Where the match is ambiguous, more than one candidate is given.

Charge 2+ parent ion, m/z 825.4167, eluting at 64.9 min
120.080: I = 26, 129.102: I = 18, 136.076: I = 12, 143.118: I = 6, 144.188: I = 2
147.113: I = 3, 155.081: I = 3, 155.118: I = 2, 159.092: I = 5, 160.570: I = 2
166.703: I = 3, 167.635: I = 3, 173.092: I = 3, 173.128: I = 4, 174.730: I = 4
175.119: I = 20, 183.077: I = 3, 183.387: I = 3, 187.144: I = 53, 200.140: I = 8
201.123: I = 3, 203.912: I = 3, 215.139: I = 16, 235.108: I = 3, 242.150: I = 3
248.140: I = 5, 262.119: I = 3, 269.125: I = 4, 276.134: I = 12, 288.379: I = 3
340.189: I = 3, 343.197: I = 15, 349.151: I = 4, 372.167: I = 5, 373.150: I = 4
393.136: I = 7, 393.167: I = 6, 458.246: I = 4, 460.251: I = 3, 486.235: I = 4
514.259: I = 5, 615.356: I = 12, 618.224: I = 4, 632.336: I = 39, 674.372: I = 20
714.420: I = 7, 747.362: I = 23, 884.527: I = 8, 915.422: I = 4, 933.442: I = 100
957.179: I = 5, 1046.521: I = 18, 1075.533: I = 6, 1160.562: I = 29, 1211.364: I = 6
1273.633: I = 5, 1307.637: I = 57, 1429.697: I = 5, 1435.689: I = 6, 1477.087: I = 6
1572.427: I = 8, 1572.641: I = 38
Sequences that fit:
  TIQFNIWDTAGVER, probability 99%
Error: -1.3 ppm; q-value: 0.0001; Source protein: Rab-18, putative (A0A3Q0KSJ8); Taxon: Schistosoma mansoni; Observed mass: 1648.819 Da; Order not shown by the fragments: T1-I2, T9-A10, G11-E13
Marked peaks: 120.080 Imm-F, 155.081 internal TA-H2O, 159.092 Imm-W, 173.092 internal TA, 175.119 y1, 187.144 a2, 215.139 b2, 242.150 internal IQ, 248.140 internal QF-CO, 262.119 internal FN, 276.134 internal QF, 343.197 b3, 460.251 y4, 514.259 y5-NH3, 632.336 y6, 747.362 y7, 915.422 y8-H2O, 933.442 y8, 1046.521 y9, 1160.562 y10, 1307.637 y11, 1435.689 y12

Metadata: The specimen is from Schistosoma mansoni. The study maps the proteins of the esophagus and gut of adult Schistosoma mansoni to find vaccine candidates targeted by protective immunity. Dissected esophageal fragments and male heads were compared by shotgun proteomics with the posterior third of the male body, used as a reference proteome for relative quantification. Experimental condition: material: esophageal fragment; time: adult, 45 days after mouse infection. The protease here was trypsin.